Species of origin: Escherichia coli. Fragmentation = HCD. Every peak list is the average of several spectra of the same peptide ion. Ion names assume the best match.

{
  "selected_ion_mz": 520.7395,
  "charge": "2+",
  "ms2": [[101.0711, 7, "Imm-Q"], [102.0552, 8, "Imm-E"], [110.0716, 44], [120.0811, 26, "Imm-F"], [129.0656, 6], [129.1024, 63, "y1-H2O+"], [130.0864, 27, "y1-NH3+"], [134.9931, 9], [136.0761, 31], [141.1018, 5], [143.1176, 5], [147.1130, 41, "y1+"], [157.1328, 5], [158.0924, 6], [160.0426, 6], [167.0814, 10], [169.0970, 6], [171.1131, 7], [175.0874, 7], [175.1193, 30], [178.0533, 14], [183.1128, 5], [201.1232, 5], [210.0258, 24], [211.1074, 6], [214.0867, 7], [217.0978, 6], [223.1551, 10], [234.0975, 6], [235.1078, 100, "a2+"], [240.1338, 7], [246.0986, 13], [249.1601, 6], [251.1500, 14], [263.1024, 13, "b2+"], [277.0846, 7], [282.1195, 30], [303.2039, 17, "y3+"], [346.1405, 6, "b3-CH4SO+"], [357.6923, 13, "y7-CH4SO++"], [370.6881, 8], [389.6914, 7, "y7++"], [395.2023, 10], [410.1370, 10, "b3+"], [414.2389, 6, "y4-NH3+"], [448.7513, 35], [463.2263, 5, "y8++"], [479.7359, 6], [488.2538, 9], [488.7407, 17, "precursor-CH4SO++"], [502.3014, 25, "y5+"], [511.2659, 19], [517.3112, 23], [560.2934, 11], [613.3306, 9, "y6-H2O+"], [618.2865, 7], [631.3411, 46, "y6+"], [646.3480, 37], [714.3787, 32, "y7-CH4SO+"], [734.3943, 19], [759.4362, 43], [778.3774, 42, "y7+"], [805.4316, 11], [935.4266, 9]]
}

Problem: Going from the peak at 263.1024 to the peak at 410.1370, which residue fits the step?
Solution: The gap equals 147.0346 and corresponds to methionine (M) with oxidation, which has a residue mass of 147.0354.

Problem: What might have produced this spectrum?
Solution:
  DFM[Oxidation]EAQGVK: 0.99